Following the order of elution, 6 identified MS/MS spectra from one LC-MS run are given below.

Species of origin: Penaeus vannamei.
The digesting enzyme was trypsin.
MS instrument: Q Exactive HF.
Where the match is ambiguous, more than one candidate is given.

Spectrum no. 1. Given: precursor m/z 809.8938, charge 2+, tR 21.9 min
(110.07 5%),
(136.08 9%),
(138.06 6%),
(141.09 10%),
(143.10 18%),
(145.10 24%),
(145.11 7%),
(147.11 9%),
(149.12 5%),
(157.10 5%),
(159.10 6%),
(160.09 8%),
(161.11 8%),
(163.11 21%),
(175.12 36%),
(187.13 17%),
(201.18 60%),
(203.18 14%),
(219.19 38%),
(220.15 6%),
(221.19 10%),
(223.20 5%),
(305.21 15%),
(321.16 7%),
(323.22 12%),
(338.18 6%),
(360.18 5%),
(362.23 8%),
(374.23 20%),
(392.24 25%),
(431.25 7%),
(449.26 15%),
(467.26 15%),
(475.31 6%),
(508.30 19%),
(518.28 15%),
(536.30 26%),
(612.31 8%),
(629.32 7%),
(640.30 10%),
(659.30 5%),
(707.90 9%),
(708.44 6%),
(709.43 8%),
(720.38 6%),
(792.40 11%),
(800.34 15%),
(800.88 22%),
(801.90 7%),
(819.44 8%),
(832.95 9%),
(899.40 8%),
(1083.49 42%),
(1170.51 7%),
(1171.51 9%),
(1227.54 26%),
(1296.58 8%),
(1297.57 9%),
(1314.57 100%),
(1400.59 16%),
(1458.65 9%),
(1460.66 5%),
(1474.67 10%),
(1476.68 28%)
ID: (+304.21)-SGSPSVC(+57.02)GSASYR - confident, 99%
Molecular formula: C59[13C]7H107N20[15N]O24S; Explained intensity: 36%; Cleavages seen: 8 of 12; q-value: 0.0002; Taxon: Penaeus vannamei
Fragment assignments:
(110.07 5%) ?,
(136.08 9%) imm Y,
(138.06 6%) ?,
(141.09 10%) ?,
(143.10 18%) ?,
(145.10 24%) ?,
(145.11 7%) ?,
(147.11 9%) ?,
(149.12 5%) ?,
(157.10 5%) ?,
(159.10 6%) ?,
(160.09 8%) ?,
(161.11 8%) ?,
(163.11 21%) ?,
(175.12 36%) y1,
(187.13 17%) ?,
(201.18 60%) ?,
(203.18 14%) ?,
(219.19 38%) ?,
(220.15 6%) ?,
(221.19 10%) ?,
(223.20 5%) ?,
(305.21 15%) whole tag,
(321.16 7%) y2-NH3,
(323.22 12%) ?,
(338.18 6%) y2,
(360.18 5%) ?,
(362.23 8%) ?,
(374.23 20%) ?,
(392.24 25%) b1,
(431.25 7%) b2-H2O,
(449.26 15%) b2,
(467.26 15%) ?,
(475.31 6%) ?,
(508.30 19%) a3,
(518.28 15%) b3-H2O,
(536.30 26%) b3,
(612.31 8%) ?,
(629.32 7%) ?,
(640.30 10%) y6,
(659.30 5%) ?,
(707.90 9%) ?,
(708.44 6%) ?,
(709.43 8%) ?,
(720.38 6%) b5,
(792.40 11%) ?,
(800.34 15%) y7,
(800.88 22%) prec-H2O^2,
(801.90 7%) ?,
(819.44 8%) b6,
(832.95 9%) ?,
(899.40 8%) y8,
(1083.49 42%) y10,
(1170.51 7%) y11,
(1171.51 9%) y11+i,
(1227.54 26%) y12,
(1296.58 8%) ?,
(1297.57 9%) ?,
(1314.57 100%) ?,
(1400.59 16%) ?,
(1458.65 9%) ?,
(1460.66 5%) ?,
(1474.67 10%) ?,
(1476.68 28%) ?

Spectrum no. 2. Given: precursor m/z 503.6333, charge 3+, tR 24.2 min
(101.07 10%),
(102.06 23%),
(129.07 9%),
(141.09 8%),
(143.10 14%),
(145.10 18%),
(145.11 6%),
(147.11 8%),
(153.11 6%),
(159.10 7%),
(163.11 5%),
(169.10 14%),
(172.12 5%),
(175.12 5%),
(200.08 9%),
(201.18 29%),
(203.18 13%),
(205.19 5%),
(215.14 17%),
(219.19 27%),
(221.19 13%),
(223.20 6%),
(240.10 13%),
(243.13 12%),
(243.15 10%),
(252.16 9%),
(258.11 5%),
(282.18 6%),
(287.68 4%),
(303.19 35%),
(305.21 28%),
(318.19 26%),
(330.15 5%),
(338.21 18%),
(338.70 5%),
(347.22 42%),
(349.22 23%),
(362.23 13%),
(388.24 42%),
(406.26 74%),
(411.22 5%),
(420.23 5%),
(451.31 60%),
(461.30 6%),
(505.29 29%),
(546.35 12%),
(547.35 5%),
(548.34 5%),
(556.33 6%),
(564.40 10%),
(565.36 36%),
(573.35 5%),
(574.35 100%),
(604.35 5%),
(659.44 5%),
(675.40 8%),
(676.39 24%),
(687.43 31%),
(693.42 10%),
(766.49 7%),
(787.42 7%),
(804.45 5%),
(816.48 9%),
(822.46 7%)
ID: (+304.21)-TPALEQNK(+304.21) - confident, 99%
Molecular formula: C52[13C]14H113N17[15N]2O20; Explained intensity: 55%; Cleavages seen: 6 of 7; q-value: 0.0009; Taxon: Penaeus vannamei
Fragment assignments:
(101.07 10%) imm Q,
(102.06 23%) imm E,
(129.07 9%) ?,
(141.09 8%) ?,
(143.10 14%) ?,
(145.10 18%) ?,
(145.11 6%) ?,
(147.11 8%) ?,
(153.11 6%) ?,
(159.10 7%) ?,
(163.11 5%) ?,
(169.10 14%) internal PA,
(172.12 5%) ?,
(175.12 5%) ?,
(200.08 9%) ?,
(201.18 29%) ?,
(203.18 13%) ?,
(205.19 5%) ?,
(215.14 17%) internal LE-CO,
(219.19 27%) ?,
(221.19 13%) ?,
(223.20 6%) ?,
(240.10 13%) internal EQ-H2O,
(243.13 12%) internal LE,
(243.15 10%) ?,
(252.16 9%) ?,
(258.11 5%) internal EQ,
(282.18 6%) internal PAL,
(287.68 4%) ?,
(303.19 35%) ?,
(305.21 28%) whole tag,
(318.19 26%) ?,
(330.15 5%) ?,
(338.21 18%) ?,
(338.70 5%) y3-NH3^2,
(347.22 42%) y3^2,
(349.22 23%) ?,
(362.23 13%) ?,
(388.24 42%) ?,
(406.26 74%) b1,
(411.22 5%) internal PALE,
(420.23 5%) ?,
(451.31 60%) y1,
(461.30 6%) ?,
(505.29 29%) ?,
(546.35 12%) a3,
(547.35 5%) y2-H2O,
(548.34 5%) y2-NH3,
(556.33 6%) b3-H2O,
(564.40 10%) ?,
(565.36 36%) y2,
(573.35 5%) ?,
(574.35 100%) b3,
(604.35 5%) ?,
(659.44 5%) a4,
(675.40 8%) ?,
(676.39 24%) y3-NH3,
(687.43 31%) b4,
(693.42 10%) y3,
(766.49 7%) ?,
(787.42 7%) ?,
(804.45 5%) y4-H2O,
(816.48 9%) b5,
(822.46 7%) y4

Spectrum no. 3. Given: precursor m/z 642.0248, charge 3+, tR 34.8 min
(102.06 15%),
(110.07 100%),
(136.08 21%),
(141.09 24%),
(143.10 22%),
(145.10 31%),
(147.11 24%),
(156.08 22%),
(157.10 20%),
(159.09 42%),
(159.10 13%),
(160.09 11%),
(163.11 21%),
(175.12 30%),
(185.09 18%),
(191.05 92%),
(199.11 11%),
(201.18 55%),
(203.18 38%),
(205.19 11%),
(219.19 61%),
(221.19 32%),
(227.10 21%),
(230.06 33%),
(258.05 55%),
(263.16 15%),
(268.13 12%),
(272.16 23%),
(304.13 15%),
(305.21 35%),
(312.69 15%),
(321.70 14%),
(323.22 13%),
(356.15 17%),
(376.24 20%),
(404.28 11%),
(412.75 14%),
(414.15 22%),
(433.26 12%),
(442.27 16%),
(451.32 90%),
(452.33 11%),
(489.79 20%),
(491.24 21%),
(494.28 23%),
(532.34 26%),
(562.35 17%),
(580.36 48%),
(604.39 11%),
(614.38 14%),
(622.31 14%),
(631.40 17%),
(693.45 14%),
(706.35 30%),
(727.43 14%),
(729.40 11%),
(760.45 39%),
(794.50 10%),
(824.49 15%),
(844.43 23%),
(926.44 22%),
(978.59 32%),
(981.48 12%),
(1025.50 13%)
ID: (+304.21)-HTVLSPEEFEK(+304.21) - confident, 99%
Molecular formula: C73[13C]14H138N20[15N]2O26; Explained intensity: 28%; Cleavages seen: 6 of 10; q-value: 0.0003; Taxon: Penaeus vannamei
Fragment assignments:
(102.06 15%) imm E,
(110.07 100%) imm H,
(136.08 21%) ?,
(141.09 24%) ?,
(143.10 22%) ?,
(145.10 31%) ?,
(147.11 24%) ?,
(156.08 22%) ?,
(157.10 20%) ?,
(159.09 42%) ?,
(159.10 13%) ?,
(160.09 11%) ?,
(163.11 21%) ?,
(175.12 30%) ?,
(185.09 18%) ?,
(191.05 92%) ?,
(199.11 11%) ?,
(201.18 55%) ?,
(203.18 38%) ?,
(205.19 11%) ?,
(219.19 61%) ?,
(221.19 32%) ?,
(227.10 21%) ?,
(230.06 33%) ?,
(258.05 55%) ?,
(263.16 15%) b2-H2O^2,
(268.13 12%) ?,
(272.16 23%) b2^2,
(304.13 15%) ?,
(305.21 35%) whole tag,
(312.69 15%) b3-H2O^2,
(321.70 14%) b3^2,
(323.22 13%) ?,
(356.15 17%) internal PEE,
(376.24 20%) ?,
(404.28 11%) ?,
(412.75 14%) b5-H2O^2,
(414.15 22%) ?,
(433.26 12%) ?,
(442.27 16%) b1,
(451.32 90%) y1,
(452.33 11%) ?,
(489.79 20%) ?,
(491.24 21%) ?,
(494.28 23%) ?,
(532.34 26%) ?,
(562.35 17%) y2-H2O,
(580.36 48%) y2,
(604.39 11%) ?,
(614.38 14%) ?,
(622.31 14%) ?,
(631.40 17%) ?,
(693.45 14%) ?,
(706.35 30%) ?,
(727.43 14%) y3,
(729.40 11%) ?,
(760.45 39%) ?,
(794.50 10%) ?,
(824.49 15%) b5-H2O,
(844.43 23%) ?,
(926.44 22%) ?,
(978.59 32%) ?,
(981.48 12%) ?,
(1025.50 13%) ?

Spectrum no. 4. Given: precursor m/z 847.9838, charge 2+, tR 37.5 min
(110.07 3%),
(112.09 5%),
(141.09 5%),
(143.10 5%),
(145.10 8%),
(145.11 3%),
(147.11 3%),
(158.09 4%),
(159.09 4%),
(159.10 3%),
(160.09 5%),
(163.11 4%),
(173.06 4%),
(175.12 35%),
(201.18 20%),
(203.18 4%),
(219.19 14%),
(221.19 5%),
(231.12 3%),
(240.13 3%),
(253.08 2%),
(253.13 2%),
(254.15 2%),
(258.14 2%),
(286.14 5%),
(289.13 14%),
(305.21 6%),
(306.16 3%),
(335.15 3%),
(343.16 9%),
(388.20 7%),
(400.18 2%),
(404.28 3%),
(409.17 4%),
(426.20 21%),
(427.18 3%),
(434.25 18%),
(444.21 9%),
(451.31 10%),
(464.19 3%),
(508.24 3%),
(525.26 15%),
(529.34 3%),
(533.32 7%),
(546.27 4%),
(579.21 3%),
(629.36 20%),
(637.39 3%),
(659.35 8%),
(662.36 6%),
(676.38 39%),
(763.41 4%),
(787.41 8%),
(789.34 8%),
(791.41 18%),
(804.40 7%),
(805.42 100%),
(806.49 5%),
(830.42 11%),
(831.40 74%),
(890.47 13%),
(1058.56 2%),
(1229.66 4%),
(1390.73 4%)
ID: (+304.21)-EVEEVPAWK(+304.21) - fairly confident, 90%
Molecular formula: C64[13C]14H123N17[15N]2O22; Explained intensity: 14%; Cleavages seen: 7 of 8; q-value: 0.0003; Taxon: Penaeus vannamei
Fragment assignments:
(110.07 3%) ?,
(112.09 5%) ?,
(141.09 5%) ?,
(143.10 5%) ?,
(145.10 8%) ?,
(145.11 3%) ?,
(147.11 3%) ?,
(158.09 4%) ?,
(159.09 4%) imm W,
(159.10 3%) ?,
(160.09 5%) ?,
(163.11 4%) ?,
(173.06 4%) ?,
(175.12 35%) ?,
(201.18 20%) ?,
(203.18 4%) ?,
(219.19 14%) ?,
(221.19 5%) ?,
(231.12 3%) ?,
(240.13 3%) ?,
(253.08 2%) ?,
(253.13 2%) ?,
(254.15 2%) ?,
(258.14 2%) ?,
(286.14 5%) ?,
(289.13 14%) ?,
(305.21 6%) whole tag,
(306.16 3%) ?,
(335.15 3%) ?,
(343.16 9%) ?,
(388.20 7%) ?,
(400.18 2%) ?,
(404.28 3%) ?,
(409.17 4%) ?,
(426.20 21%) ?,
(427.18 3%) ?,
(434.25 18%) b1,
(444.21 9%) ?,
(451.31 10%) y1,
(464.19 3%) ?,
(508.24 3%) ?,
(525.26 15%) ?,
(529.34 3%) ?,
(533.32 7%) b2,
(546.27 4%) ?,
(579.21 3%) ?,
(629.36 20%) ?,
(637.39 3%) y2,
(659.35 8%) ?,
(662.36 6%) b3,
(676.38 39%) ?,
(763.41 4%) a4,
(787.41 8%) ?,
(789.34 8%) ?,
(791.41 18%) b4,
(804.40 7%) ?,
(805.42 100%) ?,
(806.49 5%) ?,
(830.42 11%) ?,
(831.40 74%) ?,
(890.47 13%) b5,
(1058.56 2%) b7,
(1229.66 4%) ?,
(1390.73 4%) ?

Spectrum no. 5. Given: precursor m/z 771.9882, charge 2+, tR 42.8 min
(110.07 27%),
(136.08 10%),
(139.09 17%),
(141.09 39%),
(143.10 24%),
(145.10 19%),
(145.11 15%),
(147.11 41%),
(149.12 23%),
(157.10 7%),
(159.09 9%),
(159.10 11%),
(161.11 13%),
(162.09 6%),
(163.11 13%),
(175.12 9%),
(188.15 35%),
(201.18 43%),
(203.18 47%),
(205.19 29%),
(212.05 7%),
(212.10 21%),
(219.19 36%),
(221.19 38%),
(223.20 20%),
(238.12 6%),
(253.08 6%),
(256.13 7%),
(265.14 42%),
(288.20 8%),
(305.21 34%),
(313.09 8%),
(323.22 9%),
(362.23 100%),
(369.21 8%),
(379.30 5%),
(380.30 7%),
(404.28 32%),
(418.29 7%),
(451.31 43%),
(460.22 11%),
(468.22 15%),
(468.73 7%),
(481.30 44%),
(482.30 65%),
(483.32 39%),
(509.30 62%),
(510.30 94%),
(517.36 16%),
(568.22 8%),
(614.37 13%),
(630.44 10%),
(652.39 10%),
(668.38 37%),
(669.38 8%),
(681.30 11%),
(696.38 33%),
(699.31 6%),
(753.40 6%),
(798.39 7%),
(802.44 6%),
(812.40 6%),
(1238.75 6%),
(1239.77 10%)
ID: (+304.21)-VIIYAEVK(+304.21) - fairly confident, 90%
Molecular formula: C59[13C]14H123N15[15N]2O18; Explained intensity: 8%; Cleavages seen: 4 of 7; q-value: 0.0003
Fragment assignments:
(110.07 27%) ?,
(136.08 10%) imm Y,
(139.09 17%) ?,
(141.09 39%) ?,
(143.10 24%) ?,
(145.10 19%) ?,
(145.11 15%) ?,
(147.11 41%) ?,
(149.12 23%) ?,
(157.10 7%) ?,
(159.09 9%) ?,
(159.10 11%) ?,
(161.11 13%) ?,
(162.09 6%) ?,
(163.11 13%) ?,
(175.12 9%) ?,
(188.15 35%) ?,
(201.18 43%) ?,
(203.18 47%) ?,
(205.19 29%) ?,
(212.05 7%) ?,
(212.10 21%) ?,
(219.19 36%) ?,
(221.19 38%) ?,
(223.20 20%) ?,
(238.12 6%) ?,
(253.08 6%) ?,
(256.13 7%) ?,
(265.14 42%) ?,
(288.20 8%) ?,
(305.21 34%) ?,
(313.09 8%) ?,
(323.22 9%) ?,
(362.23 100%) ?,
(369.21 8%) ?,
(379.30 5%) ?,
(380.30 7%) ?,
(404.28 32%) b1,
(418.29 7%) ?,
(451.31 43%) y1,
(460.22 11%) ?,
(468.22 15%) ?,
(468.73 7%) ?,
(481.30 44%) ?,
(482.30 65%) ?,
(483.32 39%) ?,
(509.30 62%) ?,
(510.30 94%) ?,
(517.36 16%) b2,
(568.22 8%) ?,
(614.37 13%) ?,
(630.44 10%) b3,
(652.39 10%) ?,
(668.38 37%) ?,
(669.38 8%) ?,
(681.30 11%) ?,
(696.38 33%) ?,
(699.31 6%) ?,
(753.40 6%) ?,
(798.39 7%) ?,
(802.44 6%) ?,
(812.40 6%) ?,
(1238.75 6%) ?,
(1239.77 10%) ?

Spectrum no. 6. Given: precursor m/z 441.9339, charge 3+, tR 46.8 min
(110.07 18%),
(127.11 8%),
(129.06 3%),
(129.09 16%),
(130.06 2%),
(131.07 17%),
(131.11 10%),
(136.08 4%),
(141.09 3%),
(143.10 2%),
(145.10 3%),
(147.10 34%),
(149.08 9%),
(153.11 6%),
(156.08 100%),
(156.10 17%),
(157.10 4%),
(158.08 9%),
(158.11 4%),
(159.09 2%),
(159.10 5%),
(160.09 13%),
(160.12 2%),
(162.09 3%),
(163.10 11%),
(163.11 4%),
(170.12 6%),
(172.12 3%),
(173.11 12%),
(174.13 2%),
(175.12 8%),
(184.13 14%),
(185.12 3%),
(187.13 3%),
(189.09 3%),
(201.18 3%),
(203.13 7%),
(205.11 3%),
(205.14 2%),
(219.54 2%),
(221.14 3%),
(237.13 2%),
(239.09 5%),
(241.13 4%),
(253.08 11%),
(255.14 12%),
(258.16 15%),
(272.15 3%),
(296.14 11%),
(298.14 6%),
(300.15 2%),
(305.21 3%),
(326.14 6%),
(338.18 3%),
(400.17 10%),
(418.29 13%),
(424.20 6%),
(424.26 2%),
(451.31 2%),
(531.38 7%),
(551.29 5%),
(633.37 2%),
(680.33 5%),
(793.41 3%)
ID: (+304.21)-LLLENVYR - fairly confident, 90%
Molecular formula: C54[13C]7H102N15[15N]O16; Explained intensity: 9%; Cleavages seen: 6 of 7; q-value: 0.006; Taxon: Penaeus vannamei
Fragment assignments:
(110.07 18%) ?,
(127.11 8%) ?,
(129.06 3%) ?,
(129.09 16%) ?,
(130.06 2%) ?,
(131.07 17%) ?,
(131.11 10%) ?,
(136.08 4%) imm Y,
(141.09 3%) ?,
(143.10 2%) ?,
(145.10 3%) ?,
(147.10 34%) ?,
(149.08 9%) ?,
(153.11 6%) ?,
(156.08 100%) ?,
(156.10 17%) ?,
(157.10 4%) ?,
(158.08 9%) ?,
(158.11 4%) ?,
(159.09 2%) ?,
(159.10 5%) ?,
(160.09 13%) ?,
(160.12 2%) ?,
(162.09 3%) ?,
(163.10 11%) ?,
(163.11 4%) ?,
(170.12 6%) ?,
(172.12 3%) ?,
(173.11 12%) ?,
(174.13 2%) ?,
(175.12 8%) y1,
(184.13 14%) ?,
(185.12 3%) ?,
(187.13 3%) ?,
(189.09 3%) ?,
(201.18 3%) ?,
(203.13 7%) ?,
(205.11 3%) ?,
(205.14 2%) ?,
(219.54 2%) ?,
(221.14 3%) ?,
(237.13 2%) ?,
(239.09 5%) ?,
(241.13 4%) ?,
(253.08 11%) ?,
(255.14 12%) ?,
(258.16 15%) ?,
(272.15 3%) ?,
(296.14 11%) ?,
(298.14 6%) ?,
(300.15 2%) ?,
(305.21 3%) ?,
(326.14 6%) ?,
(338.18 3%) y2,
(400.17 10%) ?,
(418.29 13%) b1,
(424.20 6%) ?,
(424.26 2%) ?,
(451.31 2%) ?,
(531.38 7%) b2,
(551.29 5%) y4,
(633.37 2%) ?,
(680.33 5%) y5,
(793.41 3%) y6